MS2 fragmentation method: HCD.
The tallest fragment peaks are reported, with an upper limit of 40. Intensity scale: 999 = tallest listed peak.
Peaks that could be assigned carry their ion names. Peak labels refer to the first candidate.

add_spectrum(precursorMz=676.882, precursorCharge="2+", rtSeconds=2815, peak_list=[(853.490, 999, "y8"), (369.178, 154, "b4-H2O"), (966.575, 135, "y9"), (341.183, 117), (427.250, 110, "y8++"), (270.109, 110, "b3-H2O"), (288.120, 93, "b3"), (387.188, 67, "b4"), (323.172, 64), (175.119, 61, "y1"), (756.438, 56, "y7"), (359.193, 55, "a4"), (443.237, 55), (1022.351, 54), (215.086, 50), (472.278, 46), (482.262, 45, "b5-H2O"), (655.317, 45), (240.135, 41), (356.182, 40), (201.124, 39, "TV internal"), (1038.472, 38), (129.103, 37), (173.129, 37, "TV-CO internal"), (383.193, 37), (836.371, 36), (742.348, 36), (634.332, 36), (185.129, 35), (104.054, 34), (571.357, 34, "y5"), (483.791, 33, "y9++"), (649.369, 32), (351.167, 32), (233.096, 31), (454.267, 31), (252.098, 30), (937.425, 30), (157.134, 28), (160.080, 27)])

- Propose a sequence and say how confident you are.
  EGTVLPGQSPVLR - very strong

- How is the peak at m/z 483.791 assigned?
  mz=483.791; ion=y9++; description=the last 9 residues (LPGQSPVLR), charge 2+

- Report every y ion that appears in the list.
  y1, y5, y7, y8 and y9.

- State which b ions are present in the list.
  b3 and b4.

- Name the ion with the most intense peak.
  That peak, m/z 853.490, is y8: the last 8 residues (PGQSPVLR), charge 1+.